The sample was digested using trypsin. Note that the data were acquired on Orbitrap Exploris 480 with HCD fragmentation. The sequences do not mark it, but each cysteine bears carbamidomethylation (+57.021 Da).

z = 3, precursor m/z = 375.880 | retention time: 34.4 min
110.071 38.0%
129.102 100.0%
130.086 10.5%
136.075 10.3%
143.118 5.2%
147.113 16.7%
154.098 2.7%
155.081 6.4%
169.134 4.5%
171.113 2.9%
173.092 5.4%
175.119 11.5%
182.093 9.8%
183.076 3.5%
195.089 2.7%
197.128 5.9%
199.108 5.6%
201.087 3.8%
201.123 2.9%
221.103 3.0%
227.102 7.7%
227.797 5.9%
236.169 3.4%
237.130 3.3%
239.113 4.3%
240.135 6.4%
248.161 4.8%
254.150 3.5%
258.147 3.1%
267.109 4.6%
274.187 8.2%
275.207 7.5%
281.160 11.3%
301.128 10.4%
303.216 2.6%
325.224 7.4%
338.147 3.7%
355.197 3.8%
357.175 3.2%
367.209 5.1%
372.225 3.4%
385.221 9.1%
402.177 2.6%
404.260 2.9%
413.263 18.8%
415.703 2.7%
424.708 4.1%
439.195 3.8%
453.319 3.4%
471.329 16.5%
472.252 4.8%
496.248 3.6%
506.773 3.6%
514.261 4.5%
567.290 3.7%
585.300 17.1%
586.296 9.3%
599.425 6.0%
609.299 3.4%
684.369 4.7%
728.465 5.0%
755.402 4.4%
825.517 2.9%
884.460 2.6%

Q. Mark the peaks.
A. 147.11 y1; 248.16 y2; 385.22 y3; 514.26 y4; 585.30 y5; 684.37 y6; 755.40 y7; 884.46 y8; 506.77 y9++; 129.10 y1-H2O; 130.09 y1-NH3; 367.21 y3-H2O; 496.25 y4-H2O; 567.29 y5-H2O; 338.15 int AEH; 439.20 int AEHT; 110.07 imm. H

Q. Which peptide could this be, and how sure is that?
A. LKEAVAEHTK
Estimated confidence: high
Runners-up: none in contention
Likely co-fragmented peptide: QAVPEKPVKK, charge 3, m/z 375.23; its peaks: 275.21 y2; 471.33 y4; 599.43 y5; 728.47 y6; 825.52 y7